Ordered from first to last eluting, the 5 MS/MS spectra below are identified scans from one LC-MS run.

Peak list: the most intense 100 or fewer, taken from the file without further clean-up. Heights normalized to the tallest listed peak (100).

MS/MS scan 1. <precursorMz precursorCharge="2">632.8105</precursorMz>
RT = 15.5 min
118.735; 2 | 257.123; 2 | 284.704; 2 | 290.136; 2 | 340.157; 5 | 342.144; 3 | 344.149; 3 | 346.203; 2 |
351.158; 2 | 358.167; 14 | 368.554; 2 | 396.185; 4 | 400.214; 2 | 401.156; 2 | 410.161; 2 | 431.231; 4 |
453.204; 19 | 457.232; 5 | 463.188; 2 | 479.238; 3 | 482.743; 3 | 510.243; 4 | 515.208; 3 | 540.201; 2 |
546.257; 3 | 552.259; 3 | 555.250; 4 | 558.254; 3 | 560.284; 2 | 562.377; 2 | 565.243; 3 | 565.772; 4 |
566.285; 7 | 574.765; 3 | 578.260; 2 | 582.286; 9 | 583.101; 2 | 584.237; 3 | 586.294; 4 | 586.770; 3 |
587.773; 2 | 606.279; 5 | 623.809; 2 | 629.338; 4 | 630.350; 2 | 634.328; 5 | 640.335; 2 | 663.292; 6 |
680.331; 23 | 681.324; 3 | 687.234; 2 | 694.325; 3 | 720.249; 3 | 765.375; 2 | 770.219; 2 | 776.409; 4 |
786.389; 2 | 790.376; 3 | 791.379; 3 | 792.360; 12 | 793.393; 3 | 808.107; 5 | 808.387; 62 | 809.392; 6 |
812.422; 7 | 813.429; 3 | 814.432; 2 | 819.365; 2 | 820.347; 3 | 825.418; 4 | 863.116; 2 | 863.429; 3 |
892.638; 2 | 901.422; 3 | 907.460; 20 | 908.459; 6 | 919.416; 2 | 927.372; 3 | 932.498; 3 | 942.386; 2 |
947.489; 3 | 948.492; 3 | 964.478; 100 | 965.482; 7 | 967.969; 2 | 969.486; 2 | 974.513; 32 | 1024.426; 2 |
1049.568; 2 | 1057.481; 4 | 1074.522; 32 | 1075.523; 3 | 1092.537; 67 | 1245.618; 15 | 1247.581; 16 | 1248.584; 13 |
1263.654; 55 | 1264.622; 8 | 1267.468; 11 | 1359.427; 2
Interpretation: TAQGVQNLYDR
Confidence: 99%
Modifications: none; Matched intensity: 56%; Protein: MTHFR SAM-binding regulatory domain-containing protein (PDIGIT_LOCUS10326, A0A9W4UM79)
Annotation: AQG internal 257.123, b4-H2O 340.157, b4 358.167, y6-NH3^2+ 396.185, y3 453.204, b5 457.232, y8^2+ 482.743, y4 566.285, y10^2+ 582.286, precursor-H2O^2+ 623.809, y5-NH3 663.292, y5 680.331, b7-H2O 681.324, y6-H2O 790.376, y6-H2O 13C 791.379, y6 808.387, y6 13C 809.392, b8 812.422, b8 13C 813.429, b8 13C2 814.432, y7 907.460, y7 13C 908.459, y8 964.478, y8 13C 965.482, y9-H2O 1074.522, y9-H2O 13C 1075.523, y9 1092.537, precursor 1264.622

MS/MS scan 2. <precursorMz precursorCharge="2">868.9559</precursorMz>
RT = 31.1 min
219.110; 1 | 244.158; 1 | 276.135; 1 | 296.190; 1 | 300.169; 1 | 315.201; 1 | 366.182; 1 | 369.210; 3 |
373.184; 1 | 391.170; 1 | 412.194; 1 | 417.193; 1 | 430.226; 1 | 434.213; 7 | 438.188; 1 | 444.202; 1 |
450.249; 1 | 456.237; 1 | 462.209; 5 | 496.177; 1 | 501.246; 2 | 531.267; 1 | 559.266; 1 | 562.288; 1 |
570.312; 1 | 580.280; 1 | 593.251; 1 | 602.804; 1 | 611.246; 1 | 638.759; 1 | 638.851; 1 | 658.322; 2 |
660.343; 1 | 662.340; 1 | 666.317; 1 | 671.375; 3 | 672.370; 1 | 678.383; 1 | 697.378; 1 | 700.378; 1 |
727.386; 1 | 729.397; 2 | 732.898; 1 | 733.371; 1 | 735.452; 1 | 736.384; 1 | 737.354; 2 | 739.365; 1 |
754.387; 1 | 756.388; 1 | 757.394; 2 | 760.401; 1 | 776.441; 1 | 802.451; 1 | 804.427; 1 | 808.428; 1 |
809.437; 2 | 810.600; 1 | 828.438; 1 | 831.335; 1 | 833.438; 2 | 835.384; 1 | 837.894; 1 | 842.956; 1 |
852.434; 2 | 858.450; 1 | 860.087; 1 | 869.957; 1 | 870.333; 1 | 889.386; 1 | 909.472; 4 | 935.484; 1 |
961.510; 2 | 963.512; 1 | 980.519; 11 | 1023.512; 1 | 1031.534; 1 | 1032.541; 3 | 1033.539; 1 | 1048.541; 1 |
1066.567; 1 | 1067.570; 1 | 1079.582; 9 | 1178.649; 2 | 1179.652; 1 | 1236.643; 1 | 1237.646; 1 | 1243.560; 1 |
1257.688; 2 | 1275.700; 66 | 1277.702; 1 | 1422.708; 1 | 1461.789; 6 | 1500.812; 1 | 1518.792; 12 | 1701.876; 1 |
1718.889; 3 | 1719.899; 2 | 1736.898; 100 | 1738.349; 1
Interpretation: AFGWPVVATHGIADAPK
Confidence: 99%
Modifications: none; Matched intensity: 78%; Protein: DJ-1/PfpI domain-containing protein (PDIGIT_LOCUS5503, A0A9W4XI45)
Annotation: b2 219.110, b3 276.135, y3 315.201, y4 430.226, b4-H2O 444.202, b4 462.209, a5 531.267, b5 559.266, b11^2+ 562.288, b6 658.322, y7 671.375, b7 757.394, y8 808.428, b8 828.438, y16^2+ 833.438, y9 909.472, y10 980.519, b10-H2O 1048.541, y11 1079.582, y12 1178.649, y12 13C 1179.652, b12 1236.643, b12 13C 1237.646, y13-H2O 1257.688, y13 1275.700, b14 1422.708, y14 1461.789, y15-H2O 1500.812, y15 1518.792, precursor 1736.898

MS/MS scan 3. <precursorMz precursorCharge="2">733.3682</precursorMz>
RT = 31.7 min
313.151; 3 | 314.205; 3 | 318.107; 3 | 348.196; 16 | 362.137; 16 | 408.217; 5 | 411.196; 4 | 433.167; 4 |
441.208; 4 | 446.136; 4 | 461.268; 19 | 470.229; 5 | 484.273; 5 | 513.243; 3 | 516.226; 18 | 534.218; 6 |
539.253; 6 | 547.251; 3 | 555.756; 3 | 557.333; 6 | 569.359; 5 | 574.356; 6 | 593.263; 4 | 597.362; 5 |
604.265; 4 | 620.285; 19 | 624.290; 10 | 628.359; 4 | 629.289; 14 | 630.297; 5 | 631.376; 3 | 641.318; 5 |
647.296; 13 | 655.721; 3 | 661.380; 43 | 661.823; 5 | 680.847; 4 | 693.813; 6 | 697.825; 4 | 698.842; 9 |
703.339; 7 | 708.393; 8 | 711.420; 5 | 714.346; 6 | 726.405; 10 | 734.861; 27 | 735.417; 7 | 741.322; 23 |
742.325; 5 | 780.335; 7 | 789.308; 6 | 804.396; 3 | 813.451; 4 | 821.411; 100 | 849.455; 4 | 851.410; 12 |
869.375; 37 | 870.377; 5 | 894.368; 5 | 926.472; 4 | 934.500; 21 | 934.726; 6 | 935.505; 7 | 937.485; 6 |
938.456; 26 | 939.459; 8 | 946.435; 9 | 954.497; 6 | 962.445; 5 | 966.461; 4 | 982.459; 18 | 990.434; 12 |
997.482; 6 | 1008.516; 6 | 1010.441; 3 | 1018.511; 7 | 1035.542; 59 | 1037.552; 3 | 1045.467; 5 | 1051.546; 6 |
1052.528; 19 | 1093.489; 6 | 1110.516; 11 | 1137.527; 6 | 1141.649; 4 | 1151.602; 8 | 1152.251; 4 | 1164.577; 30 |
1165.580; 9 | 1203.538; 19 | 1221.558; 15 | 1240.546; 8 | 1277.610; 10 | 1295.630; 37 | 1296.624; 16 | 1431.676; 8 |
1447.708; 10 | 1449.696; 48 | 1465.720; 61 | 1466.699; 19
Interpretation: LLEQIQSDMFNK
Confidence: 90%
Modifications: none; Matched intensity: 21%; Protein: proline--tRNA ligase (PDIGIT_LOCUS1736, A0A9W4XHH2)
Annotation: y3 408.217, b4 484.273, y4 539.253, y9-NH3^2+ 547.251, y9^2+ 555.756, a5 569.359, b5 597.362, y10^2+ 620.285, b6-NH3 708.393, y6 741.322, y6 13C 742.325, y7 869.375, y7 13C 870.377, y8 982.459, y9-NH3 1093.489, y9 1110.516, y10-H2O 1221.558, precursor 1465.720

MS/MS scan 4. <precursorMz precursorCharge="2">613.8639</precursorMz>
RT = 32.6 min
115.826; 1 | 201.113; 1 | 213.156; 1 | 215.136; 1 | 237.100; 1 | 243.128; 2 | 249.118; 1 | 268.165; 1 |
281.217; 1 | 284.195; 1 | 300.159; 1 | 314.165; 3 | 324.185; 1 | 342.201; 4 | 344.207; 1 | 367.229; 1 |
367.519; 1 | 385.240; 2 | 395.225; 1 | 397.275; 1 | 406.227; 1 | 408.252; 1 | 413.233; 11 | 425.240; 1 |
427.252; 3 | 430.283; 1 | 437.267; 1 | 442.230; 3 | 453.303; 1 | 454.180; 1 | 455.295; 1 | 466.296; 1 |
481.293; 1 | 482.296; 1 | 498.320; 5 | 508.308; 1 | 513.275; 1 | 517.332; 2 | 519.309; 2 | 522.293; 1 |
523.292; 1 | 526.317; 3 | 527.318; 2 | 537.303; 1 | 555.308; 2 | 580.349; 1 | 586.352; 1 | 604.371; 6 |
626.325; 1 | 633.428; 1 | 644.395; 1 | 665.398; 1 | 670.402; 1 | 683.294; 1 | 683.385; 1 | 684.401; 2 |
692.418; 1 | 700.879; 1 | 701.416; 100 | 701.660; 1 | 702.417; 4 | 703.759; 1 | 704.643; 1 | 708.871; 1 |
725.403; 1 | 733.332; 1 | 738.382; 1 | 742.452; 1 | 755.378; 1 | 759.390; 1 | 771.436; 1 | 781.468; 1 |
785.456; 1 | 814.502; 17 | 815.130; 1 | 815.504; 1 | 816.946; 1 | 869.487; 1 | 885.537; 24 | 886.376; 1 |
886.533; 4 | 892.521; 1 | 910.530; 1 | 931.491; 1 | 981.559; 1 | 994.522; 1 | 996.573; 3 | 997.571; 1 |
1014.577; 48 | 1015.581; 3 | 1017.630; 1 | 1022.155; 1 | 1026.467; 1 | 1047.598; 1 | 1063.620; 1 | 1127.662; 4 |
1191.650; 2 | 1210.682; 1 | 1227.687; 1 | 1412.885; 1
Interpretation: VLEALPSSLGLK
Confidence: 99%
Modifications: none; Matched intensity: 80%; Protein: homoisocitrate dehydrogenase (PDIGIT_LOCUS9280, A0A9W4UGQ5)
Annotation: b2 213.156, LGL internal 284.195, b3 342.201, a4 385.240, b4-H2O 395.225, b4 413.233, LEAL internal 427.252, PSSLG internal 442.230, b5-H2O 508.308, y5 517.332, b5 526.317, b5 13C 527.318, PSSLGL internal 555.308, y6-H2O 586.352, y7 701.416, y7 13C 702.417, y8 814.502, y8 13C 815.504, y9 885.537, y9 13C 886.533, y10-H2O 996.573, y10-H2O 13C 997.571, y10 1014.577, y10 13C 1015.581, y11 1127.662

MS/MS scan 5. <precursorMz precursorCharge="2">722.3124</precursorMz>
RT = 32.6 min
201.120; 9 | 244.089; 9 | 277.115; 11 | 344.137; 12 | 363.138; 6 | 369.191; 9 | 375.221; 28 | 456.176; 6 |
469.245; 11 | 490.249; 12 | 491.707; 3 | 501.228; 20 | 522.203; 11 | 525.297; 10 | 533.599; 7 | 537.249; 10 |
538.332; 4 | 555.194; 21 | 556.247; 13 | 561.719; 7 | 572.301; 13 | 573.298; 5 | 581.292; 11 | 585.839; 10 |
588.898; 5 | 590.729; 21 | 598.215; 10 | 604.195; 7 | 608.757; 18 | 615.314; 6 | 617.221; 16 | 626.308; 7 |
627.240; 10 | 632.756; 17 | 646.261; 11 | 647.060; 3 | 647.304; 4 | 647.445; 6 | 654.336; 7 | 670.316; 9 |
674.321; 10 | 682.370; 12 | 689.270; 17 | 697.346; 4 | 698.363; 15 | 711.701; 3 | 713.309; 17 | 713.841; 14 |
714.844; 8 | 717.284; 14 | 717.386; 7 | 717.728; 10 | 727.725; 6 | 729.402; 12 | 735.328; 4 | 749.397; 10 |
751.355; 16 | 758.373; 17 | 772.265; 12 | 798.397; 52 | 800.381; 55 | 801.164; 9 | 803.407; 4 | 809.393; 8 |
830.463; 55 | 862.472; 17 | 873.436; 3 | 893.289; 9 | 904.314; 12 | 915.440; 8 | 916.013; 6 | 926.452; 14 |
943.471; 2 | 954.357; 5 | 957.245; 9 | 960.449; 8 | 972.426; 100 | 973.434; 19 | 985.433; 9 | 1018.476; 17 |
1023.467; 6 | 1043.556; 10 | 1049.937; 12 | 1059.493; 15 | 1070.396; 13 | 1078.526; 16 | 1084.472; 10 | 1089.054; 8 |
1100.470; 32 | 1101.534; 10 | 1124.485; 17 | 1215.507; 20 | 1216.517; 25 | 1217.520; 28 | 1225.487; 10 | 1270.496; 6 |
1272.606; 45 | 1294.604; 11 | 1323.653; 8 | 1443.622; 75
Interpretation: DLDQGDYFDLDK
Confidence: 99%
Modifications: none; Matched intensity: 30%; Protein: Choline kinase N-terminal domain-containing protein (PDIGIT_LOCUS9579, A0A9W4UK36)
Annotation: a2 201.120, y3 375.221, y4 490.249, precursor-H2O^2+ 713.309, y6 800.381, y8 972.426, y8 13C 973.434, y9 1100.470, y10 1215.507, y10 13C 1216.517, y10 13C2 1217.520, precursor 1443.622

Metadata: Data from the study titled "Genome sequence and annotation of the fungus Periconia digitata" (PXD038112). The sample material stems from Periconia digitata. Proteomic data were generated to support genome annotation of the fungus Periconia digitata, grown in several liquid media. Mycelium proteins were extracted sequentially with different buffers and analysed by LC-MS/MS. The sample: strain: Y3 (CNCM I-4278); material: mycelium. The sample was digested using trypsin. The instrument used was timsTOF Pro.